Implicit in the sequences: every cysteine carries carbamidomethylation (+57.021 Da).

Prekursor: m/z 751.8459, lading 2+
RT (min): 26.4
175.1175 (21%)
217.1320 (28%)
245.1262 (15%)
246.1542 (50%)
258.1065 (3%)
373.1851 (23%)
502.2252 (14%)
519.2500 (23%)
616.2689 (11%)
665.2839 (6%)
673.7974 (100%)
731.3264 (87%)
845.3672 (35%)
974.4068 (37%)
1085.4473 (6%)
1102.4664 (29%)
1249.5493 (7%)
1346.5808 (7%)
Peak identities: y1 (175.12); y2 (246.15); y5 (519.25); y7 (731.33); y8 (845.37); y9 (974.41); y10 (1102.47); y12 (1346.58); y12++ (673.80); y5-NH3 (502.23); y6-H2O (616.27); y10-NH3 (1085.45); y12-NH3++ (665.28); internal-PF-CO (217.13); internal-PF (245.13); internal-QE (258.11); internal-PFQ (373.19)
Match: GVPFQENPDTGDAR [99%]
Formula: C63H95N19O24
Calculated mass: 1501.6797 Da
Precursor mass error: -1.7 ppm
Cleavages seen: 8 of 13
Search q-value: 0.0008
Observed mass: 1501.677 Da
Order not fixed by the main ion series: G1-V2, P3-F4, P8-D9, T10-D12

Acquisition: Proteins were subjected to digestion with trypsin. Instrument = Q Exactive HF.